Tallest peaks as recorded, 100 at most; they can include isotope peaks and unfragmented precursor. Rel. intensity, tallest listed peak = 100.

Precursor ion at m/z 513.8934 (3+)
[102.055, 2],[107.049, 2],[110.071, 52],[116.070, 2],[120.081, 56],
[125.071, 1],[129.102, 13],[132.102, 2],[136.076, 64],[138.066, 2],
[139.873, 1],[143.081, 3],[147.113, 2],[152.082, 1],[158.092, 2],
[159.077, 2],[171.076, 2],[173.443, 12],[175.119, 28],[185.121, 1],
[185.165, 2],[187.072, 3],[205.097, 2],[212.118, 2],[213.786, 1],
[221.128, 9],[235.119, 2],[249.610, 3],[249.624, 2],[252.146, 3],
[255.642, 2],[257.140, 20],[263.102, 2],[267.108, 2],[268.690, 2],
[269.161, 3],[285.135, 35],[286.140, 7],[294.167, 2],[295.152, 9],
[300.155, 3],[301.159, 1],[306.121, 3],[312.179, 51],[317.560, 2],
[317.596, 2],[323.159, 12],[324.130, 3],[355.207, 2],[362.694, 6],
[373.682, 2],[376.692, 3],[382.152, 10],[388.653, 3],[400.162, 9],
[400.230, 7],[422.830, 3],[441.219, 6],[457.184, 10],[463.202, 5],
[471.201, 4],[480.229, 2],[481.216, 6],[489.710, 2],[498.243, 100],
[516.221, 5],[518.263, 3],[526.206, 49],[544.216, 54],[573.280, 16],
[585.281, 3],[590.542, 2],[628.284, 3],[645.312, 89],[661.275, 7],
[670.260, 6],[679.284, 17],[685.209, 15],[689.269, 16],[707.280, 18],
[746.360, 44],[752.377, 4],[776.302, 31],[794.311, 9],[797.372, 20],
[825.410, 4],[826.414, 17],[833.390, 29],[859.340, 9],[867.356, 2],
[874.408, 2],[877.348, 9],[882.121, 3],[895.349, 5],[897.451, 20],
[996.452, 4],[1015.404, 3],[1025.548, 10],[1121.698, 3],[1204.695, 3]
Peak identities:
102.06  Imm-E
110.07  Imm-H
120.08  Imm-F
136.08  Imm-Y
158.09  y1-17
159.08  internal-GE-28
175.12  y1
187.07  internal-GE
205.10  internal-FG
249.62  y4^2+
257.14  a2
263.10  internal-FD
267.11  internal-EH
285.14  b2
286.14  b2 isotope
294.17  y2-18
295.15  y2-17
306.12  internal-GEH-18
312.18  y2
323.16  y5^2+
324.13  internal-GEH
373.68  y6^2+
382.15  b3-18
388.65  b7-18^2+
400.16  b3
441.22  y3
457.18  b4
471.20  internal-FGEH
480.23  y4-18
481.22  y4-17
498.24  y4
516.22  a5
526.21  b5-18
544.22  b5
628.28  y5-17
645.31  y5
679.28  a6
689.27  b6-18
707.28  b6
746.36  y6
776.30  b7-18
794.31  b7
833.39  y7
877.35  b8-18
996.45  y8
Call: HFDGSYSTFGEHR [confident]
Calculated monoisotopic mass: 1538.6539 Da
Precursor error: +2.9 ppm
Explained intensity: 77%
Backbone bonds with an ion: 11 of 12
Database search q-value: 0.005
From protein: Alpha-2-macroglobulin (A2M, Q7SIH1)
Position in protein: 1057-1069
Order taken from the database: H1-F2

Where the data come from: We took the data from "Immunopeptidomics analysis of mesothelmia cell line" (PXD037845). The specimen is from Homo sapiens. HLA class I immunopeptidome of a patient-derived epithelioid mesothelioma cell line, explored to find candidate tumor antigens (cancer testis antigens, endogenous retrovirus-derived and modified peptides) for vaccines. HLA-I peptides were immunoprecipitated from one cell line and fractionated into 10 pooled RP-HPLC fractions, each analysed by LC-MS/MS. Cryomilled cells lysed in IGEPAL buffer; HLA-I complexes captured with W6/32 antibody, eluted with 10% acetic acid, RP-HPLC fractionated into 48 fractions concatenated to 10; nanoLC C18 Orbitrap Fusion DDA, HCD, no enzyme. The samples were not digested with a protease. Note that the instrument was Orbitrap Fusion.